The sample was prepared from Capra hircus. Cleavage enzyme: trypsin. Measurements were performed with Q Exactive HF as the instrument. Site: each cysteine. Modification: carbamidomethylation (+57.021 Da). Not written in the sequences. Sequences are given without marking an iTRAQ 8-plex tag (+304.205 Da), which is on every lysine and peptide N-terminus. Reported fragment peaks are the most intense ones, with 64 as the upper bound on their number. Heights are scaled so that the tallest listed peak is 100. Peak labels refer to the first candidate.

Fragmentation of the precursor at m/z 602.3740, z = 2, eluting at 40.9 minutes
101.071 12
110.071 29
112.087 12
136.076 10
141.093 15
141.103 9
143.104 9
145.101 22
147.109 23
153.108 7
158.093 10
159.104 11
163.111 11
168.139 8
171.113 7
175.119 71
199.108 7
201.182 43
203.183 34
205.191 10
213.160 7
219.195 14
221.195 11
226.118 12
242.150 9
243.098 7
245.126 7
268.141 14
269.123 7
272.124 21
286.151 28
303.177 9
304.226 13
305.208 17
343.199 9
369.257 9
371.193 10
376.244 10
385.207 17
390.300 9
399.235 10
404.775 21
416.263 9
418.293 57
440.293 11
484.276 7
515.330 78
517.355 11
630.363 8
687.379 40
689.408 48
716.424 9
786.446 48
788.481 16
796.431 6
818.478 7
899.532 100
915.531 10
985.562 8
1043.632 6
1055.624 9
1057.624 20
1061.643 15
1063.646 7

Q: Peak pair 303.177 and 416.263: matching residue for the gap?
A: The separation is 113.086, consistent with leucine or isoleucine (L/I) at residue mass 113.084.

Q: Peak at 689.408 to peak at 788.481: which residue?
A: The observed gap, 99.073, agrees with the residue mass of valine (V), 99.068.

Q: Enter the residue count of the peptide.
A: 8 residues.

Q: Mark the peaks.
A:
mz,ion
101.071,imm Q
112.087,imm R-NH3
158.093,y1-NH3
175.119,y1
213.160,internal-VI
242.150,internal-IQ
272.124,internal-VGD
286.151,y2-NH3
303.177,y2
371.193,internal-VGDV
385.207,y7-NH3 2+
390.300,a1
399.235,y3-NH3
416.263,y3
418.293,b1
515.330,y4
630.363,y5
687.379,y6
689.408,b4
786.446,y7
788.481,b5

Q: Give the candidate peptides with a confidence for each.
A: LVGDVIQR
Estimated confidence: strong, 90%

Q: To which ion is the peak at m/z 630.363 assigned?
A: m/z 630.363 = y5; the last 5 residues (DVIQR), charge 1+.

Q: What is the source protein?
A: Nucleoside diphosphate kinase (A0A8C2R8Z1), residues 111 to 118 (other genes whose proteins hold it: 1).

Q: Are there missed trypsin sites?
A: Zero missed sites.